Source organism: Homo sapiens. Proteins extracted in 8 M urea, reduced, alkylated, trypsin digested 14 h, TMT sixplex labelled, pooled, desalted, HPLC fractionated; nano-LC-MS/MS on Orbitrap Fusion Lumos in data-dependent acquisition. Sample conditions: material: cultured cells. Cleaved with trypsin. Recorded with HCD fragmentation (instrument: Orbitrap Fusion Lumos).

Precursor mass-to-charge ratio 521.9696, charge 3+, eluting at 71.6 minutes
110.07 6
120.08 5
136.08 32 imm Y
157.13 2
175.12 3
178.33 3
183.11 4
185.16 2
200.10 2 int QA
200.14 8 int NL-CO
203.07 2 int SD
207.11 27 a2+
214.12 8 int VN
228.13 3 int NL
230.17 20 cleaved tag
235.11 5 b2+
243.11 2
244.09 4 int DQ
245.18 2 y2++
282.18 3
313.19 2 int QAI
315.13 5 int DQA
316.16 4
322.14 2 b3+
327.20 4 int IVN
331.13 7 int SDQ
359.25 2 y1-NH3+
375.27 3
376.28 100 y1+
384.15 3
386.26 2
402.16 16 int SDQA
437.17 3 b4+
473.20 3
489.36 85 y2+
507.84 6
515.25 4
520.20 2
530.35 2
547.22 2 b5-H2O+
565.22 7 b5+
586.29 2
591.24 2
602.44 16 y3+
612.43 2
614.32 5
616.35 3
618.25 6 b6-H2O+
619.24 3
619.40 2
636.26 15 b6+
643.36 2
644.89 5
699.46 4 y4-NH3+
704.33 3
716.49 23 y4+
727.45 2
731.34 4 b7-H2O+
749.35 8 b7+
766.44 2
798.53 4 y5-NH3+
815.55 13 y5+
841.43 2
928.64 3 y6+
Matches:
- AYSDQAIVNLLK(tmt): 99%
Modifications: a TMT 6/10/11-plex tag on K12
Chemical formula: C68[13C]4H119N16[15N]O21
Calculated mass: 1562.8871 Da
Matched intensity: 82%
Bonds covered: 10 of 11
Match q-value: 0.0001
Protein match: Stalled ribosome sensor GCN1 (GCN1, Q92616)
Species: Homo sapiens
Neutral mass: 1562.887 Da